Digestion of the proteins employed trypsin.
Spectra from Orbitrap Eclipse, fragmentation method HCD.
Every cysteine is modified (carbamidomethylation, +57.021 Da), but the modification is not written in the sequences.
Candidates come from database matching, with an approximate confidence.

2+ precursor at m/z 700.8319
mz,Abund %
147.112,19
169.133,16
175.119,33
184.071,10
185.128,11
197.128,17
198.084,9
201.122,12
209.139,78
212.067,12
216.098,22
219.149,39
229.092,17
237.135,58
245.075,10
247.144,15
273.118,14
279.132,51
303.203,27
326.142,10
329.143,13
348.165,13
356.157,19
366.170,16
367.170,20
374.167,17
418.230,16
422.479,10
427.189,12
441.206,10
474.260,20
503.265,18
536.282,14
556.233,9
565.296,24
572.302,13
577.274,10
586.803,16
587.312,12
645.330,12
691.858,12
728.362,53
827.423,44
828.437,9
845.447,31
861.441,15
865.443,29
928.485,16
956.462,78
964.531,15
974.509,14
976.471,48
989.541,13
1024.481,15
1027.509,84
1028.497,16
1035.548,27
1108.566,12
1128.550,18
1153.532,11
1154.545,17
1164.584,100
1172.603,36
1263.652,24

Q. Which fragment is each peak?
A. 147.112 = y1 +K | 303.203 = y3 +GV | 418.230 = y4 +D | 565.296 = y5 +F | 728.362 = y6 +Y | 827.423 = y7 +V | 956.462 = y8 +E | 1027.509 = y9 +A | 1128.550 = y10 +T | 273.118 = b3 +ASN | 374.167 = b4 +T | 356.157 = b4-H2O | 427.189 = b5-H2O | 556.233 = b6-H2O

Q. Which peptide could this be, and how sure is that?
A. ASNTAEVYFDGVK
Match probability: 99%

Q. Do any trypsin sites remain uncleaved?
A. Count: 0.

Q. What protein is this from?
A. Very long-chain specific acyl-CoA dehydrogenase, mitochondrial (Acadvl, G3GYA2), residues 301 to 313.

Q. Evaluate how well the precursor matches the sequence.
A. The computed m/z is 700.8383; the error is therefore -9.1 ppm.